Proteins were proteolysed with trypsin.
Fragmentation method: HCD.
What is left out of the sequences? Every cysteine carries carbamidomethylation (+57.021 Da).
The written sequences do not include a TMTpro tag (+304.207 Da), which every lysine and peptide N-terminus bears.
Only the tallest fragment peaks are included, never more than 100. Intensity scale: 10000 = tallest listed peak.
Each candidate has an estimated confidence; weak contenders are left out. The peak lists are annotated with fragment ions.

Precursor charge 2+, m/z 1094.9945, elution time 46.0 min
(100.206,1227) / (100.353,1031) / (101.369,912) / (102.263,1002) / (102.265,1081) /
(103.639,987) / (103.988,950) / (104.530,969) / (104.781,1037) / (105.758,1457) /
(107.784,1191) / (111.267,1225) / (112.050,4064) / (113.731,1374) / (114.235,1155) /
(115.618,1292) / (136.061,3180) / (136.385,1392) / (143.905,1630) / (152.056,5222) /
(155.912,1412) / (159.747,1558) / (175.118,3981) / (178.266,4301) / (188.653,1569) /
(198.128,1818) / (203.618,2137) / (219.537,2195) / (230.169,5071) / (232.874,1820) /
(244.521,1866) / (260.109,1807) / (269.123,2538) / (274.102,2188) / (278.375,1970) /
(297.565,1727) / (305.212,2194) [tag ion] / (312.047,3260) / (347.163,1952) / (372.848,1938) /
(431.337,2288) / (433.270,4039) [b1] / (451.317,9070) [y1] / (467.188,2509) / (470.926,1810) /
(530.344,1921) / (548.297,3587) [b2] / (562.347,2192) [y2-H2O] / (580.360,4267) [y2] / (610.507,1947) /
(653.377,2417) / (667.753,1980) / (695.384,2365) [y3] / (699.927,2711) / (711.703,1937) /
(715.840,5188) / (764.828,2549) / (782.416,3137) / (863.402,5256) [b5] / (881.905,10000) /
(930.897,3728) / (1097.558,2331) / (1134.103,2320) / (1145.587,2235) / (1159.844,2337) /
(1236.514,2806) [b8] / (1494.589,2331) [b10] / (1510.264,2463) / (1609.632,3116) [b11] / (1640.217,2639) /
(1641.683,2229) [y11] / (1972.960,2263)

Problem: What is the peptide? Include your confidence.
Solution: {"QDAEDEEDEEDEK": 0.99}

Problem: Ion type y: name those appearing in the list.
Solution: y1, y2, y3 and y11.

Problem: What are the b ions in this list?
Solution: b1, b2, b5, b8, b10 and b11.